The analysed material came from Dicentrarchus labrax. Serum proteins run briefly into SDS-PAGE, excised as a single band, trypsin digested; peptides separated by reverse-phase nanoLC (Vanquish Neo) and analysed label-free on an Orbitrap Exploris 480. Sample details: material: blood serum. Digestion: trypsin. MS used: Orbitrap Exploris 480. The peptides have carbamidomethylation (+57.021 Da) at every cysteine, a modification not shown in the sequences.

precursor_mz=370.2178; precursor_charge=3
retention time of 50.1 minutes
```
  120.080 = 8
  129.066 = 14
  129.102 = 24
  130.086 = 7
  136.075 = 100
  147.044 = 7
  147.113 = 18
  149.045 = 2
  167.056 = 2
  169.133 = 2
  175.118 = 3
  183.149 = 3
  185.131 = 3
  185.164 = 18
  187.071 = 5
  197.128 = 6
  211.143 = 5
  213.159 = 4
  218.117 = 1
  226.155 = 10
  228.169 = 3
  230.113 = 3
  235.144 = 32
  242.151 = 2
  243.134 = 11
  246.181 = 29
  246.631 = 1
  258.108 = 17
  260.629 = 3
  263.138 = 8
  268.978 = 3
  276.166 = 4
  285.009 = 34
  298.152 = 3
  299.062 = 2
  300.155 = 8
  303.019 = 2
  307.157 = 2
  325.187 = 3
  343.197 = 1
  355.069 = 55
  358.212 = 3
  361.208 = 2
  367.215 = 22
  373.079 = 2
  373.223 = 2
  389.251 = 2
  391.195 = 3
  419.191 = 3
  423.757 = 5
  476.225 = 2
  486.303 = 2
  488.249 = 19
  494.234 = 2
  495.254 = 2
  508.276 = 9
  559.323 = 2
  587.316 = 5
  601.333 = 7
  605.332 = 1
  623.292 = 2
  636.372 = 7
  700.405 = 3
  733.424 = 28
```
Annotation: 147.113 [y1 +K] | 246.181 [y2 +V] | 361.208 [y3 +D] | 508.276 [y4 +F] | 636.372 [y5 +K] | 733.424 [y6 +P] | 367.215 [y6++] | 423.757 [y7++ +L] | 263.138 [b2 +YV] | 129.102 [y1-H2O] | 130.086 [y1-NH3] | 228.169 [y2-H2O] | 343.197 [y3-H2O] | 358.212 [b3-H2O] | 235.144 [a2] | 183.149 [LP-CO internal] | 185.164 [VL-CO internal] | 211.143 [LP internal] | 213.159 [VL internal] | 226.155 [PK internal] | 373.223 [PKF internal] | 391.195 [KFD internal] | 486.303 [LPKF internal] | 488.249 [PKFD internal] | 587.316 [PKFDV internal] | 120.080 [imm. F] | 136.075 [imm. Y]
Candidate peptides: {"YVLPKFDVK": "almost certain"}
Mods: none | Molecular formula: C55H85N11O13 | Mass error: -1.1 ppm | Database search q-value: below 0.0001 | Residues the ladder does not order: Y1-V2